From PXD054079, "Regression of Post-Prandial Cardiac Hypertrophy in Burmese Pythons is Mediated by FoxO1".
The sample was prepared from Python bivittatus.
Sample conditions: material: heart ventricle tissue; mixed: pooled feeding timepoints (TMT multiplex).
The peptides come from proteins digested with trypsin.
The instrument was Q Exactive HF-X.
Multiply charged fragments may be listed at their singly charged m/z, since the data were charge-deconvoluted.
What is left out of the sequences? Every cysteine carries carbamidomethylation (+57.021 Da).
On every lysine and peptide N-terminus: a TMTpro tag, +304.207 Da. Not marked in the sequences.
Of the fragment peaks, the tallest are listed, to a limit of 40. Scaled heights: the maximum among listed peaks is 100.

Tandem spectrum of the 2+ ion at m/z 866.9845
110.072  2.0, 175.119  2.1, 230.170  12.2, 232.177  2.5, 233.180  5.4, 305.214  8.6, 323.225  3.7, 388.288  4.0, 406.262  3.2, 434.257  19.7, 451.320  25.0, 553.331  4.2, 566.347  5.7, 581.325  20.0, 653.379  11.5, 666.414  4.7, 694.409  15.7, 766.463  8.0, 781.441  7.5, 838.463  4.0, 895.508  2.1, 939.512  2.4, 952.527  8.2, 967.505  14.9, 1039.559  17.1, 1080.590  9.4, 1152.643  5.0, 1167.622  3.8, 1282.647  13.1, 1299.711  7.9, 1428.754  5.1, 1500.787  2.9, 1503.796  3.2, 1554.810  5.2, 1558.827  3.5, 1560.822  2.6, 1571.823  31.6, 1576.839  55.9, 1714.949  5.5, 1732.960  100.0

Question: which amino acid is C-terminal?
Lysine, symbol K.

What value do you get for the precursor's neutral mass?
M = (m/z − 1.00728) × 2 = 1731.954 Da.

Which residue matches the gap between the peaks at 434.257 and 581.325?
It works out to 147.068, which fits phenylalanine (F) (residue mass 147.068).

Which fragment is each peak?
y1+ = 451.320; y2+ = 566.347; y3+ = 653.379; y4+ = 766.463; y5+ = 895.508; y6+ = 952.527; y7+ = 1039.559; y8+ = 1152.643; y9+ = 1299.711; b1+ = 434.257; b2+ = 581.325; b3+ = 694.409; b4+ = 781.441; b5+ = 838.463; b6+ = 967.505; b7+ = 1080.590; b8+ = 1167.622; b9+ = 1282.647; a1+ = 406.262; a2+ = 553.331; a3+ = 666.414; a6+ = 939.512; prec+ = 1732.960; whole tag = 305.214

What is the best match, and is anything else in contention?
  EFISGELSDK (99%)

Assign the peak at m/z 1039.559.
Peak m/z 1039.559 -> y7+: the last 7 residues (SGELSDK), charge 1+.

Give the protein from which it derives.
Lipoyl synthase, mitochondrial (LIAS, A0A9F2KVD5), residues 70 to 79.